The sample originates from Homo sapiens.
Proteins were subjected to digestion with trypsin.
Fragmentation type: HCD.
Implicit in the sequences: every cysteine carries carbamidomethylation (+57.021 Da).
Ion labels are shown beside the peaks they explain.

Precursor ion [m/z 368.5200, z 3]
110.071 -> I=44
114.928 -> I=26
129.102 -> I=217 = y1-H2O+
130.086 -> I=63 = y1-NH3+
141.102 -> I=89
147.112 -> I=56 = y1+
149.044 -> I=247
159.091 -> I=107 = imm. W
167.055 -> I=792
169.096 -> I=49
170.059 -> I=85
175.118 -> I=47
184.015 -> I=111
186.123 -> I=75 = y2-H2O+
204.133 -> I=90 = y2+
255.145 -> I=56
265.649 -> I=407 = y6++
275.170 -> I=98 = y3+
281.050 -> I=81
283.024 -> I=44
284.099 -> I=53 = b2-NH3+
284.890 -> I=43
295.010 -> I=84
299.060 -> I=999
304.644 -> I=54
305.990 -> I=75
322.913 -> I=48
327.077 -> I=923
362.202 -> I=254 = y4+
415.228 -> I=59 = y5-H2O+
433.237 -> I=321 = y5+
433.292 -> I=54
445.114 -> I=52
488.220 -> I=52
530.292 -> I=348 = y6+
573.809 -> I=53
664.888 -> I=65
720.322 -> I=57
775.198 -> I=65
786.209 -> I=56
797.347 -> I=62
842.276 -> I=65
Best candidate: WNSVSPASAGK - 99%
Mass error: -2.3 ppm; Intensity explained: 32%; Bonds covered: 6 of 10; Protein: Protein LYRIC (MTDH, Q86UE4); Position in protein: 304-314; Precursor neutral mass: 1102.538 Da; Stretches of unproven order: W1-S5